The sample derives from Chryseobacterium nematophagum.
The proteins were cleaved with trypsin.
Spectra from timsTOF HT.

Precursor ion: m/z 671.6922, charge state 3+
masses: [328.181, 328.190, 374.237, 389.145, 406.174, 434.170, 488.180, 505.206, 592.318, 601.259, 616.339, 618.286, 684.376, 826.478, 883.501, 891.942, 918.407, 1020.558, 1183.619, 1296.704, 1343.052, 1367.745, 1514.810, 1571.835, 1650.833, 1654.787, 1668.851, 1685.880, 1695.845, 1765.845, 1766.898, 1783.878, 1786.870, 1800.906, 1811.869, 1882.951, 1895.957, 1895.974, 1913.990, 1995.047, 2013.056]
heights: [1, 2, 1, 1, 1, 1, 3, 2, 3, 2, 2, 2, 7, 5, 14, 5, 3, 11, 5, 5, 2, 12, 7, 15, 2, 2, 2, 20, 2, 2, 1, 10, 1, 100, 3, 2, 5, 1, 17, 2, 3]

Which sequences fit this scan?
VIDNGFAIYHGPINQNLK
P(correct): 99%
Runners-up: n/a

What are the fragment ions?
m/z 1800.906: y16
m/z 1685.880: y15
m/z 1913.990: y17
m/z 1571.835: y14
m/z 883.501: y8
m/z 1367.745: y12
m/z 1020.558: y9
m/z 1783.878: y16-NH3
m/z 1514.810: y13
m/z 684.376: y12 2+
m/z 1296.704: y11
m/z 826.478: y7
m/z 891.942: y16-H2O 2+
m/z 1183.619: y10
m/z 592.318: y10 2+
m/z 2013.056: precursor
m/z 616.339: y5
m/z 1668.851: y15-NH3
m/z 328.190: b3
m/z 1895.974: y17-H2O
m/z 434.170: int DNGF
m/z 374.237: y3

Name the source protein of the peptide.
1-phosphatidylinositol phosphodiesterase (D1632_04085, A0A3M7LGE2), residues 110 to 127.

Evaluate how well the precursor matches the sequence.
The calculated value is m/z 671.6899, and the resulting error is +3.4 ppm.